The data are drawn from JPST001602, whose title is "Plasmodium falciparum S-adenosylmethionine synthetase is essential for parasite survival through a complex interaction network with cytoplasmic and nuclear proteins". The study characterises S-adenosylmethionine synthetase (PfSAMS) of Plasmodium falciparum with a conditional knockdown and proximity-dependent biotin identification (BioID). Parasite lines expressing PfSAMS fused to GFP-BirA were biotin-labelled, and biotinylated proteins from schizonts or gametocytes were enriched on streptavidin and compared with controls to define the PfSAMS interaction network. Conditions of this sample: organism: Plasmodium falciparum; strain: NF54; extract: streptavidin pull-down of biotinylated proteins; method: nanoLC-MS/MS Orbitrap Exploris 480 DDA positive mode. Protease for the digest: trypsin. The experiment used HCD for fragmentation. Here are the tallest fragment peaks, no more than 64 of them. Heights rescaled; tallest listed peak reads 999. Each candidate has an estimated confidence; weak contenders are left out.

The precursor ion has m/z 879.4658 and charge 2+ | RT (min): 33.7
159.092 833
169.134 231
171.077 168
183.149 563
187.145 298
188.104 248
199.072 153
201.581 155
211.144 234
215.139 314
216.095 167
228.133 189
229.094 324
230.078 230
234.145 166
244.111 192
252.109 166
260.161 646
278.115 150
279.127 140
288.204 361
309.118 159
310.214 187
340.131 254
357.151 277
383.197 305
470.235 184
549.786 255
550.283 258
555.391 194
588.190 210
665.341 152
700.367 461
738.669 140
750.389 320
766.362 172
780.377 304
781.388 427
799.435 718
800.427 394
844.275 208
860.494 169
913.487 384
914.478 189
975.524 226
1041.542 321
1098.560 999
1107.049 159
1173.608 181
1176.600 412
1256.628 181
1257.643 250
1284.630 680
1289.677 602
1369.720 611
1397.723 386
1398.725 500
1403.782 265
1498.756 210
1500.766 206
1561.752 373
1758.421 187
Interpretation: RVEESVVNQGWITLQ
Probability correct: 99%
Mods: none | Molecular formula: C77H124N22O25 | Theoretical neutral mass: 1756.9108 Da | Share of listed intensity explained: 35% | Cleavages seen: 8 of 14 | Measured neutral mass: 1756.917 Da | Termini: one end was not made by the enzyme | Order taken from the database: R1-V6, L14-Q15
Matched peaks: 159.092 is Imm-W | 260.161 is y2 | 549.786 is b10²⁺ | 550.283 is b10²⁺ isotope | 700.367 is b6 | 799.435 is b7 | 913.487 is b8 | 1041.542 is b9 | 1098.560 is b10 | 1284.630 is b11 | 1397.723 is b12 | 1398.725 is b12 isotope | 1498.756 is b13